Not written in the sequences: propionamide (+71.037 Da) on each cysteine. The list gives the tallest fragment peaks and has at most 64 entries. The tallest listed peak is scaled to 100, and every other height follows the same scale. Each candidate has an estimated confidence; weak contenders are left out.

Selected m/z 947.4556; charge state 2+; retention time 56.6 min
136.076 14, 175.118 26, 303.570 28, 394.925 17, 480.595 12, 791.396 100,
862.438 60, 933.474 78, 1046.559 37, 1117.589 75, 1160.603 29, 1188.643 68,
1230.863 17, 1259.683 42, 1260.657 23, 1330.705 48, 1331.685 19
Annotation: 175.12 [y1] | 791.40 [y7] | 862.44 [y8] | 933.47 [y9] | 1046.56 [y10] | 1117.59 [y11] | 1330.71 [y14]
Sequence: NSNTM[+15.9949]AAAALAAPSLGFDR - 99%
PTMs: oxidation on M5 | Elemental formula: C79H128N24O28S | Calculated monoisotopic mass: 1892.9051 Da | Precursor error: -4.4 ppm | Explained intensity: 61% | From protein: Aspartate dehydrogenase domain-containing protein (ASPDH, A0AAA9RUK0) | Location: 352-370 | Order not shown by the fragments: N1-M5, P13-D18

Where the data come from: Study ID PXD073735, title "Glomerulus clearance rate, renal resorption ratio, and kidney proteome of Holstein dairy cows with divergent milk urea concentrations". The sample analysed here came from Bos taurus. Experimental condition: strain: German Holstein; material: kidney cortex and medulla; medium: total mixed ration, 15% crude protein. Digest: trypsin. Measured on Q Exactive HF.